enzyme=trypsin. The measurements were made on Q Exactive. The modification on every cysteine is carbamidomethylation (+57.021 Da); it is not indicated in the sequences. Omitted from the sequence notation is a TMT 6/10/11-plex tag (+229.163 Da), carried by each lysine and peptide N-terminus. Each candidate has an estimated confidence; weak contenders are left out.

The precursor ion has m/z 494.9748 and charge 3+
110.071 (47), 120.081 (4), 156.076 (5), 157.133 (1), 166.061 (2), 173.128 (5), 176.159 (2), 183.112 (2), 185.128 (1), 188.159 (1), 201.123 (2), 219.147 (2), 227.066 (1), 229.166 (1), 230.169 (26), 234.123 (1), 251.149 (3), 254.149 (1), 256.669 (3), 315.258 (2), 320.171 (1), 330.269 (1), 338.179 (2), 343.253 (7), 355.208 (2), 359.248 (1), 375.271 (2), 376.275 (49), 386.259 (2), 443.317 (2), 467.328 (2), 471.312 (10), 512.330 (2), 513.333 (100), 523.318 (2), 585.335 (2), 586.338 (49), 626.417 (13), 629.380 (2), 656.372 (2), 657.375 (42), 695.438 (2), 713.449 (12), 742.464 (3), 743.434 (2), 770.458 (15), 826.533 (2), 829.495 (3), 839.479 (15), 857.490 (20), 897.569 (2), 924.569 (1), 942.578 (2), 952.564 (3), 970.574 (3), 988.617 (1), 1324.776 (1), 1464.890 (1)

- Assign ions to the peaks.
  513.333 = y2, 376.275 = y1, 586.338 = b3, 110.071 = H immonium, 657.375 = b4, 230.169 = tag ion, 857.490 = b6, 770.458 = b5, 839.479 = b6-H2O, 626.417 = y3, 713.449 = y4, 471.312 = b2, 343.253 = b1, 173.128 = LS-CO internal, 952.564 = b7-H2O, 742.464 = a5, 829.495 = a6, 970.574 = b7, 251.149 = LH internal, 315.258 = a1, 897.569 = y6, 826.533 = y5, 695.438 = y4-H2O, 629.380 = a4, 338.179 = SLH internal, 443.317 = a2, 201.123 = LS internal, 183.112 = LS-H2O internal, 942.578 = a7, 157.133 = AL-CO internal, 320.171 = SLH-H2O internal, 359.248 = y1-NH3, 185.128 = AL internal

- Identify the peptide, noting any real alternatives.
  LQDALSLHK
Confidence: 0.99
Not ruled out: nothing close

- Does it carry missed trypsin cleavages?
  Zero.

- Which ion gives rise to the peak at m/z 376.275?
  The peak at m/z 376.275 is the ion y1, which here means the last residue (K), charge 1+.

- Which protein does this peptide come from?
  Spectrin beta chain (NEMVEDRAFT_v1g165235, A7S1C0), residues 818 to 826.

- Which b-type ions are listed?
  b1, b2, b3, b4, b5, b6 and b7.